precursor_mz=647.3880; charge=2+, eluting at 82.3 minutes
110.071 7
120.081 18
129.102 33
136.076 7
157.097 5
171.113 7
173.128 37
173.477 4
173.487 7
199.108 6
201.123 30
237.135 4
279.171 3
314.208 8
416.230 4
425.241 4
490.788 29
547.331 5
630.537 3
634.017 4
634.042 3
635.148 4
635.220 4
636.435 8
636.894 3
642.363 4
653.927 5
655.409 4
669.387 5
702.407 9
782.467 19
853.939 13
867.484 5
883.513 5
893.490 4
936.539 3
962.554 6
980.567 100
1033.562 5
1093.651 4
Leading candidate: SLIPTPRLHFL (very high)
Modifications: none | Calculated monoisotopic mass: 1292.7605 Da | Error: +0.7 ppm | Share of listed intensity explained: 68% | Bonds covered: 6 of 10 | Residues the ladder does not order: S1-L2, P6-L8, F10-L11
Labelled peaks: 980.57 (y(8)+), 173.13 (a(2)+), 201.12 (b(2)+), 490.79 (y(8)++), 782.47 (y(6)+), 120.08 (imm F), 702.41 (internal PTPRLH), 314.21 (b(3)+), 110.07 (imm H), 171.11 (internal PT-CO), 962.55 (y(8)-H2O+), 199.11 (internal PT), 883.51 (y(7)+), 547.33 (y(9)++), 416.23 (y(3)+), 1093.65 (y(9)+), 279.17 (y(2)+)

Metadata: Sample origin: Homo sapiens. Keep in mind that nobody digested this sample with a protease before measuring it. Note that the data were acquired on Orbitrap Fusion with HCD fragmentation.